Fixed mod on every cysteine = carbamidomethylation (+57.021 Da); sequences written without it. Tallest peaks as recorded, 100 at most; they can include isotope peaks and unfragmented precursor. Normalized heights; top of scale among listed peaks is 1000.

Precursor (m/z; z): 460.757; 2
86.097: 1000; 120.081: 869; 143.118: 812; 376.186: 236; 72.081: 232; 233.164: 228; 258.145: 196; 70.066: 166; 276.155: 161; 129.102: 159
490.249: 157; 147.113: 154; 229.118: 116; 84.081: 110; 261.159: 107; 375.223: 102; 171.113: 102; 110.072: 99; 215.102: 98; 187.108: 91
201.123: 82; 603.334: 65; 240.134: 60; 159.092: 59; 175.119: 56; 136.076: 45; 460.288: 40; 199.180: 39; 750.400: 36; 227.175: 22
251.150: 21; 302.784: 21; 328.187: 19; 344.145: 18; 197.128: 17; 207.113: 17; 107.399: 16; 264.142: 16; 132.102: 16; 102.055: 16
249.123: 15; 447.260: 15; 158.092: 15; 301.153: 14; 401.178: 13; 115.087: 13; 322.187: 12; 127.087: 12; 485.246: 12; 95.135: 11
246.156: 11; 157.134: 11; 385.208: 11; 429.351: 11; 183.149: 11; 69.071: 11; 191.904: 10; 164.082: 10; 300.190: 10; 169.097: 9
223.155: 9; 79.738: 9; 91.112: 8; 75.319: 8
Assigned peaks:
mz,ion
147.113,y1
276.155,y2
375.223,y3
490.249,y4
603.334,y5
750.400,y6
171.113,b2
129.102,y1-H2O
258.145,y2-H2O
143.118,a2
187.108,int(DV-CO)
201.123,int(ID-CO)
215.102,int(DV)
229.118,int(ID)
233.164,int(LF-CO)
261.159,int(LF)
328.187,int(IDV)
344.145,int(DVE)
376.186,int(FID)
72.081,imm V
84.081,imm K-NH3
86.097,imm L/I
102.055,imm E
120.081,imm F
Best match: GLFIDVEK (confidence 99%)
Chemical formula: C43H69N9O13 | Theoretical neutral mass: 919.5015 Da | Matched intensity: 84% | Backbone bonds with an ion: 6 of 7 | From protein: Dihydroorotate dehydrogenase (fumarate) (URA1, P28272) | Precursor neutral mass: 919.499 Da | Peptide ends: one end was not made by the enzyme | Residues the ladder does not order: G1-L2

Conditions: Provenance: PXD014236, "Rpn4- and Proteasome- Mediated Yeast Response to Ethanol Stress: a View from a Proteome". This sample is of Saccharomyces cerevisiae origin. Recorded for this sample: medium: YPD. The protease here was trypsin. Note that the instrument was Q Exactive HF.